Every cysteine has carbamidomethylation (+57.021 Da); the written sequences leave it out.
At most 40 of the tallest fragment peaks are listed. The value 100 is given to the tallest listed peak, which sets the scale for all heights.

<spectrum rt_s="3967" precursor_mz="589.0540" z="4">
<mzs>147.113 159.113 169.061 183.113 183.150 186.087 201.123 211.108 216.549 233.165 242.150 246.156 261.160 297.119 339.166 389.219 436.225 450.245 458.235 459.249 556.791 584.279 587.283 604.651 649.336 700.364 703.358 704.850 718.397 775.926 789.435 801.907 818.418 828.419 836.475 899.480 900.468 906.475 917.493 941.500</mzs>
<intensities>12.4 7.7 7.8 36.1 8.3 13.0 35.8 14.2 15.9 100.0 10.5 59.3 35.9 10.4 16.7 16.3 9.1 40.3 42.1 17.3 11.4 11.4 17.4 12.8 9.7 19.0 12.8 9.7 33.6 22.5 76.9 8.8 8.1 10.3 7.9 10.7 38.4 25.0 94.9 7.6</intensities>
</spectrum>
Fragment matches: y2 246.156, y4 458.235, y5 587.283, y6 700.364, y7 828.419, y8 941.500, y11+++ 436.225, y16++ 906.475, y16+++ 604.651, y20++++ 556.791, b12++ 649.336, b19+++ 703.358, b2-H2O 211.108, b3-H2O 339.166, b15-H2O++ 818.418, a2 201.123
Candidates, best first:
#1 EVQGQPLAHSLHDLQLEPDAR - good, 90%
Formula: C101H161N31O34
Theoretical neutral mass: 2352.1822 Da
Error: +2.0 ppm
Explained intensity: 32%
Bond coverage: 10 of 20
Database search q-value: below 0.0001
Precursor neutral mass: 2352.187 Da
Order taken from the database: V2-Q5, P6-S10, L11-H12, P18-D19, A20-R21
Probable co-eluting peptide: FLQASEELLK (2+), giving y1 147.113, b2 261.160, b3 389.219, y6 718.397, y7 789.435, y8 917.493

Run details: Sample origin: Bos taurus. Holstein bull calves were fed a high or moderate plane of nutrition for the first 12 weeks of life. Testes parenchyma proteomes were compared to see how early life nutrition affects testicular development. Sample details: material: testes parenchyma. Protein cleavage by trypsin. For these measurements the instrument was Q Exactive and fragmentation was done by HCD.